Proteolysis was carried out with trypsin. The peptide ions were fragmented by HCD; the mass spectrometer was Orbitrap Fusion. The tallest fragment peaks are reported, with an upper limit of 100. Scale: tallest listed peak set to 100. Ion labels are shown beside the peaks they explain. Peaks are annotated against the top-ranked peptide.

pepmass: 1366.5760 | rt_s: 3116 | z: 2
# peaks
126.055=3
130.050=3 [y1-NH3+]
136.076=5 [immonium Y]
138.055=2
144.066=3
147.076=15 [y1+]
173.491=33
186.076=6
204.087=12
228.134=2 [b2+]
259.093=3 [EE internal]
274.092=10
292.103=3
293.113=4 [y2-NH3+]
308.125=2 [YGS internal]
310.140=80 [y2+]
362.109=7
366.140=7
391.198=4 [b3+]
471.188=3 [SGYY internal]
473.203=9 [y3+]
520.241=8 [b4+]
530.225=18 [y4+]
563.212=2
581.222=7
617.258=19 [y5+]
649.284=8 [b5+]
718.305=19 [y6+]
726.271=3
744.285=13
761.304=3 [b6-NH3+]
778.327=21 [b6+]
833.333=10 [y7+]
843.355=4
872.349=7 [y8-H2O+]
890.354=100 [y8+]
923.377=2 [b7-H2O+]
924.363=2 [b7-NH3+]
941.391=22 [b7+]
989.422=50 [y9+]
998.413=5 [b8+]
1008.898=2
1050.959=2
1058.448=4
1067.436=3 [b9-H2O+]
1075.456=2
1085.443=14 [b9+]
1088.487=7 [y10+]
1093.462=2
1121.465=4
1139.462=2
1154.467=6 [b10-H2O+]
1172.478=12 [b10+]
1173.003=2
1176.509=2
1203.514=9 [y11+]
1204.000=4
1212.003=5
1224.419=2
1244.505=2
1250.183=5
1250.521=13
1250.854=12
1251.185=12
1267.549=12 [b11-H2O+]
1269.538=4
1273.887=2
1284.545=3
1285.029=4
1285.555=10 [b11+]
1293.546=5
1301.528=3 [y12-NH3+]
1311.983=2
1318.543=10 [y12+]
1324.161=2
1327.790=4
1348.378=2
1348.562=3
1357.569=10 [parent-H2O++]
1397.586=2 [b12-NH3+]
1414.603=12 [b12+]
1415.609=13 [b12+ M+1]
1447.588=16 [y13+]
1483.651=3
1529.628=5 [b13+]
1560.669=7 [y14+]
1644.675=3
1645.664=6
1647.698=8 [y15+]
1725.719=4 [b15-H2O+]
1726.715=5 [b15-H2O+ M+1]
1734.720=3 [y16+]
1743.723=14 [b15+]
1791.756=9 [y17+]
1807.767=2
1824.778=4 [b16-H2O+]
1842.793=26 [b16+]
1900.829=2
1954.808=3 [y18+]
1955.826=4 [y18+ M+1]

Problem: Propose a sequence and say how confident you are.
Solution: QVYEEEYGSSLEDDVVGDTSGYYQ (confidence 0.99)

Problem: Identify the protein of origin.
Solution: Annexin A5 (ANXA5, P08758), residues 127 to 150.

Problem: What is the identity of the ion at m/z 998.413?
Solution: Peak m/z 998.413 -> b8+: the first 8 residues (QVYEEEYG), charge 1+.